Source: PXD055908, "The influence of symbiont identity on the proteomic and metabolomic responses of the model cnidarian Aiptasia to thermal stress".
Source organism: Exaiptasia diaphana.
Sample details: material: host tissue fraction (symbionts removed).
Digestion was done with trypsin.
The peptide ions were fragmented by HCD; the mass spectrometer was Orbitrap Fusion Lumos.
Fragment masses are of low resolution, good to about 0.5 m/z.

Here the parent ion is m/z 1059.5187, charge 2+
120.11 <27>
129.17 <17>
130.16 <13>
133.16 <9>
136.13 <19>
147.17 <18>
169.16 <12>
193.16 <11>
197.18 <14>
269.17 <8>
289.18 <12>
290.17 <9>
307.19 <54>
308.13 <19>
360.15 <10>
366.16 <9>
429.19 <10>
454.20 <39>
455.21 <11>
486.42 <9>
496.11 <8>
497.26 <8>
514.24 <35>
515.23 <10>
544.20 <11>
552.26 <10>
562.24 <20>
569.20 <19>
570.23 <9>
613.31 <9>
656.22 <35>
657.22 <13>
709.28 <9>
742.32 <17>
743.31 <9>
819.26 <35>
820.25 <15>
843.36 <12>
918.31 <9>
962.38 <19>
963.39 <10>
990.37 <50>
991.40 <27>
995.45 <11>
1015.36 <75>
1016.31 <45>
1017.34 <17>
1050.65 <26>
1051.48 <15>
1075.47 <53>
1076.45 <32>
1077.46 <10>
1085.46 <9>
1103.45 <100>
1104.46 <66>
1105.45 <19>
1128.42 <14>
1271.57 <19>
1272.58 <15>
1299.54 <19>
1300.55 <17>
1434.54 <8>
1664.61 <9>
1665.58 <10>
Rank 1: ERIDVETFLPVYSDFC[Carbamidomethyl]K
Estimated probability: 99%
PTMs: carbamidomethylation on C16 | Elemental formula: C96H144N22O30S | Monoisotopic mass: 2117.0139 Da | Mass error: +4.2 ppm | Protein match: EF-hand domain-containing protein (A0A913X7K1) | Organism: Exaiptasia diaphana | Order not shown by the fragments: R2-D4
Marked peaks:
m/z 120.11: immonium F
m/z 136.13: immonium Y
m/z 147.17: y1
m/z 269.17: b2-NH3
m/z 289.18: y2-H2O
m/z 307.19: y2
m/z 454.20: y3
m/z 455.21: y3 iso1
m/z 496.11: b4-H2O
m/z 497.26: b4-NH3
m/z 514.24: b4
m/z 515.23: b4 iso1
m/z 552.26: b9(2+) or y4-NH3
m/z 569.20: y4
m/z 570.23: y4 iso1
m/z 613.31: b5
m/z 656.22: y5
m/z 657.22: y5 iso1
m/z 742.32: b6
m/z 743.31: b6 iso1
m/z 819.26: y6
m/z 820.25: y6 iso1
m/z 843.36: b7
m/z 918.31: y7
m/z 990.37: b8
m/z 991.40: b8 iso1
m/z 995.45: y16(2+)
m/z 1015.36: y8
m/z 1016.31: y8 iso1
m/z 1050.65: precursor-H2O(2+)
m/z 1085.46: b9-H2O
m/z 1103.45: b9
m/z 1104.46: b9 iso1
m/z 1128.42: y9
m/z 1299.54: b11
m/z 1300.55: b11 iso1